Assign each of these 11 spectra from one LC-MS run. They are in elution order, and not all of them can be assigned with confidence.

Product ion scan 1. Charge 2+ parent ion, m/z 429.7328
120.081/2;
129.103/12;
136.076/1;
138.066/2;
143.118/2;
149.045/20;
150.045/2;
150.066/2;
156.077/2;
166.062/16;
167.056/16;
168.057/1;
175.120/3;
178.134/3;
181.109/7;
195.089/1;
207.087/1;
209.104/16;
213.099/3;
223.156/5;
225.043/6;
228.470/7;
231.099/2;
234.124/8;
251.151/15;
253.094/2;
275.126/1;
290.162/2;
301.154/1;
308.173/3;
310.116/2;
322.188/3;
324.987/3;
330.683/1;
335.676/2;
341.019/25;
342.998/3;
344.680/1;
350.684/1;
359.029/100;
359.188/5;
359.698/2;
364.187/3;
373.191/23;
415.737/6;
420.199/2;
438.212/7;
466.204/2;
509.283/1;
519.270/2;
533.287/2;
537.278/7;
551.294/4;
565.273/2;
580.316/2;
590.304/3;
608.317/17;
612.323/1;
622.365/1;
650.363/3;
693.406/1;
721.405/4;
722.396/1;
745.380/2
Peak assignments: 136.076: Imm-Y; 175.120: y1; 223.156: a2; 251.151: b2; 322.188: b3; 373.191: y7++; 537.278: y5; 608.317: y6; 745.380: y7
Candidate peptides:
* LHAGAAYR | uncertain

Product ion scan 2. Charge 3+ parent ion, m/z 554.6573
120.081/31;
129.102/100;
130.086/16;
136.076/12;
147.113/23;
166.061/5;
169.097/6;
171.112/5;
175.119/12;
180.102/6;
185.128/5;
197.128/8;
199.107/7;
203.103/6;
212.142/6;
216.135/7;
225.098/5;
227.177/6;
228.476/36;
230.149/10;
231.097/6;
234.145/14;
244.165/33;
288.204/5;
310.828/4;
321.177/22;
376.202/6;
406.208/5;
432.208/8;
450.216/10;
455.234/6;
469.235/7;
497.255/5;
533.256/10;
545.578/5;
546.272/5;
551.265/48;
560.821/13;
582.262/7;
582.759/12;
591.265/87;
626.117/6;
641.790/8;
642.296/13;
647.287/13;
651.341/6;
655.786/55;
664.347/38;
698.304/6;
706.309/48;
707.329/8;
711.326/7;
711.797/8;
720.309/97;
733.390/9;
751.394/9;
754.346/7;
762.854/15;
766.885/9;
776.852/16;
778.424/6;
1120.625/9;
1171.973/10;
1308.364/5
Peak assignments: 129.102: y1-H2O; 130.086: y1-NH3; 147.113: y1; 199.107: b4-NH3++; 212.142: b2-H2O; 230.149: b2; 244.165: y2; 560.821: y11++; 1120.625: y11
Candidate peptides:
* KTPSKPPAQLSPSVPK | uncertain

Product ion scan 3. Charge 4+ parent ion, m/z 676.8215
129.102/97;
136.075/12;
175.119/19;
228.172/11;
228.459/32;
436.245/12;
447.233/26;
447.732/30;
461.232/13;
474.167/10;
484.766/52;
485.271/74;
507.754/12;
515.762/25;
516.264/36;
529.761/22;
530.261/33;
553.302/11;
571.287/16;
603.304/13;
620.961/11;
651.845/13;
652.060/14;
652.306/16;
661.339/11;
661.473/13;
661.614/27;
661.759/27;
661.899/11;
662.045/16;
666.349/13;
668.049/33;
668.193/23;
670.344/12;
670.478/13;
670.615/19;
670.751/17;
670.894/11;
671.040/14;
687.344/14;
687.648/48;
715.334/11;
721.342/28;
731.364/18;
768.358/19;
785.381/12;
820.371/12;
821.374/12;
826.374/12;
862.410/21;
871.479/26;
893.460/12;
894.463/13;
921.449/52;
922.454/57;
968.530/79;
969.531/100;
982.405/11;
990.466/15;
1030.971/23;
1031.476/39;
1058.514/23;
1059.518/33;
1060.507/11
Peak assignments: 175.119: y1; 228.172: b2; 571.287: y12++; 620.961: y19+++; 652.060: y25++++; 652.306: b12-NH3++; 687.648: y21+++; 721.342: y15++; 785.381: y16++; 826.374: y24+++; 1030.971: y21++; 1031.476: y21++ 13C
Candidate peptides:
* VKEWTPCGPHQGQDEGRGPAPGSGTR | favoured

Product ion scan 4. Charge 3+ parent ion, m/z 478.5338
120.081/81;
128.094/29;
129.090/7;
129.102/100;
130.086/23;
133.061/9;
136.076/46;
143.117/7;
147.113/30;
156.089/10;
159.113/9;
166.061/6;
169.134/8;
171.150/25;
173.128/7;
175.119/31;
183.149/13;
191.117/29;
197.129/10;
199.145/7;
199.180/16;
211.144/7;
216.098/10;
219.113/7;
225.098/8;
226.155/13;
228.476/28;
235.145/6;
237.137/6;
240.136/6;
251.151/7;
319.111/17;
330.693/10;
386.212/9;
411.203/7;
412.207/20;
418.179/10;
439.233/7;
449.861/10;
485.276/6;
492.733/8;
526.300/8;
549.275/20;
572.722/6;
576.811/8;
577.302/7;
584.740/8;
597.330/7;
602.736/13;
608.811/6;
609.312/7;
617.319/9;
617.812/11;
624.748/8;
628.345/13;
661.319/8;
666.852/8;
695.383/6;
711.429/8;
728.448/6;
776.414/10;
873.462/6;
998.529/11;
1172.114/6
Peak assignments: -
Candidate peptides: no confident match

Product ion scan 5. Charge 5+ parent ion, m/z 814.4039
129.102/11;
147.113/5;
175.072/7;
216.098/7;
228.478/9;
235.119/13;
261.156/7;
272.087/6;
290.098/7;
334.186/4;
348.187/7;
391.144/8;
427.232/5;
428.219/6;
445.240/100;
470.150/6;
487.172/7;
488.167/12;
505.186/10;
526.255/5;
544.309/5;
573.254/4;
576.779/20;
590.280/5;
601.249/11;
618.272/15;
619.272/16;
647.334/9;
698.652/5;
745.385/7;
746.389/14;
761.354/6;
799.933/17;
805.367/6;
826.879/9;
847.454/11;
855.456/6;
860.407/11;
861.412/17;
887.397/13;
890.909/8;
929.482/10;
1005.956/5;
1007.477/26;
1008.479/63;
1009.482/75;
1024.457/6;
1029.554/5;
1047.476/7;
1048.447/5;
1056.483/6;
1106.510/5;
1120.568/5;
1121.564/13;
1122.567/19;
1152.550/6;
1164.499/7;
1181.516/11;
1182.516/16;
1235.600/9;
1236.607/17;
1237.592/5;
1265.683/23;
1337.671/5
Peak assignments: 129.102: y1-H2O; 147.113: y1; 216.098: b3; 334.186: PHV internal; 576.779: b10++; 647.334: y6; 761.354: b14++; 799.933: y15++; 826.879: b15++; 847.454: y8; 855.456: y16-NH3++; 887.397: b8; 890.909: b16++; 929.482: y17++; 1005.956: b18++; 1024.457: b9; 1047.476: b19-H2O++; 1056.483: b19++; 1152.550: b10; 1265.683: y12
Candidate peptides:
* SAGDRWVDHKPASNMQTETVMQPHVPHAITVSVANEK | probable
Elemental formula: C174H275N53O56S2
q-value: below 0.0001
Stretches of unproven order: S1-G3, D4-D8, P11-N14, T17-E18, M21-Q22, P23-V25, P26-I29, T30-V31, S32-E36

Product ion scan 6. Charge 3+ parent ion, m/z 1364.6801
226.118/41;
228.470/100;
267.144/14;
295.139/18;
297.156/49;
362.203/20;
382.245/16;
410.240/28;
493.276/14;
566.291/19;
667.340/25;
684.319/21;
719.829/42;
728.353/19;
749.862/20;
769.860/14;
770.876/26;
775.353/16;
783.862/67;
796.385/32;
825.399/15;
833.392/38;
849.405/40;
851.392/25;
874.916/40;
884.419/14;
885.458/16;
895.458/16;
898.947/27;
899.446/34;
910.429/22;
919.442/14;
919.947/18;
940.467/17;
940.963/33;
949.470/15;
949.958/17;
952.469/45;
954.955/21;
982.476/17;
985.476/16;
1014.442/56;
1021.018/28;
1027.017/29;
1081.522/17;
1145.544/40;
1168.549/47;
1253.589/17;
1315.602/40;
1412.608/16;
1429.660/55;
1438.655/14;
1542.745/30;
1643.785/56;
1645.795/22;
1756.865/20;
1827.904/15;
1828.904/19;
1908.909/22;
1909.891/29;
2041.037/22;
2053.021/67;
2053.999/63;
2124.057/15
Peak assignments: -
Candidate peptides: no reliable match

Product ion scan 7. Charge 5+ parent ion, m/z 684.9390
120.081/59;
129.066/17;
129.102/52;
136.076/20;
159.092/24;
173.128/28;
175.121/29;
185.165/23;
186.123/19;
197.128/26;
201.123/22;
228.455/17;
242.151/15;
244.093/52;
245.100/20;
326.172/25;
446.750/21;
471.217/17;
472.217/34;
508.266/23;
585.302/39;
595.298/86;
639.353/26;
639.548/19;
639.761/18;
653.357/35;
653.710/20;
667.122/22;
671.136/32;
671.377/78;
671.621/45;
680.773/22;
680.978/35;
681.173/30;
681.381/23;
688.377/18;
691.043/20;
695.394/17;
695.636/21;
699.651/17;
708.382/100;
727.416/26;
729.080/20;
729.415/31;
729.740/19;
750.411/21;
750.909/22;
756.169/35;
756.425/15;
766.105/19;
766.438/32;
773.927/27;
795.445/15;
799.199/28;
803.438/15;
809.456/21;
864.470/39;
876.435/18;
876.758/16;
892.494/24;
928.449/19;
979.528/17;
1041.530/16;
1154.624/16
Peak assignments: 159.092: Imm-W; 175.121: y1; 446.750: y8++; 795.445: y7; 876.435: y15++; 892.494: y8; 979.528: y9
Candidate peptides:
* LESLDALEPEEKAEDCWELQISPELLAHGR | uncertain

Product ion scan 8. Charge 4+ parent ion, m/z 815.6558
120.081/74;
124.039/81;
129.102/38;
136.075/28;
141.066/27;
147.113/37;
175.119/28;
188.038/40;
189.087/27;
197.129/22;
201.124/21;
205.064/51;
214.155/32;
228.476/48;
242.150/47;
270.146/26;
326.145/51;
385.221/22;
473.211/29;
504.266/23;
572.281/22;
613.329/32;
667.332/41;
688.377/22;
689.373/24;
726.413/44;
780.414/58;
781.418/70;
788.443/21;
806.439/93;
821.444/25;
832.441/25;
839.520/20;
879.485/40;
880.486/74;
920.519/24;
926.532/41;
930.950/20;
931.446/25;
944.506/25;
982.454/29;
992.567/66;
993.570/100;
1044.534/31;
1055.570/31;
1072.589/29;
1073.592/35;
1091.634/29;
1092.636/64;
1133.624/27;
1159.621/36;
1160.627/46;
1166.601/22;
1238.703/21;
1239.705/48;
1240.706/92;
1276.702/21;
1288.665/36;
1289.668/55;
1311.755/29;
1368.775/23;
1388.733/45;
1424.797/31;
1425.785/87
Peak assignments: 120.081: Imm-F; 129.102: y1-H2O; 136.075: Imm-Y; 147.113: y1; 189.087: b2; 270.146: b3-H2O; 385.221: y3; 613.329: y5; 726.413: y6; 926.532: y8; 930.950: b16++; 931.446: b16++ 13C; 982.454: b17++; 1055.570: y9; 1166.601: y10-NH3
Candidate peptides:
* STVSYISKEHFGTFFECLQESLLDLHTK | probable
Elemental formula: C148H223N35O46S
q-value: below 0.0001
Stretches of unproven order: S1-T2, V3-E16, L18-Q19, S21-L22, D24-L25, H26-T27
Probable second peptide in the scan: GM[+15.9949]GGAFVLVLYDEIK (2+, m/z 814.42): 205.064: b2; 504.266: y4; 667.332: y5; 780.414: y6; 879.485: y7; 992.567: y8; 1091.634: y9; 1238.703: y10

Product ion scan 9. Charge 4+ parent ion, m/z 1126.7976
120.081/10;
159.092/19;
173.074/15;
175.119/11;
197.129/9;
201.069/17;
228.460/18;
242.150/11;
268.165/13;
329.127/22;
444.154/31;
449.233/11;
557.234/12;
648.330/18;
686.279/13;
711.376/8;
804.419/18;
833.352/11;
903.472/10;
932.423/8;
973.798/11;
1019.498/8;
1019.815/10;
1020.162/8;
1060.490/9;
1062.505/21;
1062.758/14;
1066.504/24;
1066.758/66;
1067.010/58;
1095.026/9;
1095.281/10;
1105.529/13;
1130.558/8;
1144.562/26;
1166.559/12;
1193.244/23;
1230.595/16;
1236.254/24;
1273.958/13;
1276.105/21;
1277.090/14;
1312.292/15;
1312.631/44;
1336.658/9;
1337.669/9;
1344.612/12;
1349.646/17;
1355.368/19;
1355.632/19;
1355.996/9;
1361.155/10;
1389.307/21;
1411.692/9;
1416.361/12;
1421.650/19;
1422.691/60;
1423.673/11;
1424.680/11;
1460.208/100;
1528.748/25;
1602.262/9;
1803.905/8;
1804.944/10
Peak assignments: -
Candidate peptides: unidentified

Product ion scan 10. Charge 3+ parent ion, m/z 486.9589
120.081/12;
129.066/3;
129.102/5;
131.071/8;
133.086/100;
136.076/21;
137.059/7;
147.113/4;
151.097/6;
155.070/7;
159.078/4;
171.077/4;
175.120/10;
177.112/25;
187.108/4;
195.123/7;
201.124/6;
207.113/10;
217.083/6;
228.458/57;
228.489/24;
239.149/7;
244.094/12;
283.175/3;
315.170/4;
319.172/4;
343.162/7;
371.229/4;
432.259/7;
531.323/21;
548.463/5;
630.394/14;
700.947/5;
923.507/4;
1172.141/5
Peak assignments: -
Candidate peptides: unassigned

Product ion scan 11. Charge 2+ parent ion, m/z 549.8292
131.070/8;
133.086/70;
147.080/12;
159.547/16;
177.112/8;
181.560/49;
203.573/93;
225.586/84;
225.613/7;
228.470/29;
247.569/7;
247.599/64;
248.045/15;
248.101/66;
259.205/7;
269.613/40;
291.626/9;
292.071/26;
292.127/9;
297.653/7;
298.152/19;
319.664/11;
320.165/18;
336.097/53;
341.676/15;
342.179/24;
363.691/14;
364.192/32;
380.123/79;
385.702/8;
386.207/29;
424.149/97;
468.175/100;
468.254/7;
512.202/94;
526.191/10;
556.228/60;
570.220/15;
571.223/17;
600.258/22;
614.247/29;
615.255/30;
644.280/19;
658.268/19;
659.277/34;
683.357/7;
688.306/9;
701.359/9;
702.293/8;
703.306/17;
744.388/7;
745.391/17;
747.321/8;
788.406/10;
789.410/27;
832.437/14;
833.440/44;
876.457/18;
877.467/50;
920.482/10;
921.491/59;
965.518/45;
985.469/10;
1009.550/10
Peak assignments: -
Candidate peptides: unknown

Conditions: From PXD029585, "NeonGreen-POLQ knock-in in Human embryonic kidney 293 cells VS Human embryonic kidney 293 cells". Sample: Homo sapiens. Enzyme: trypsin. Data were collected with HCD fragmentation on Orbitrap Exploris 480.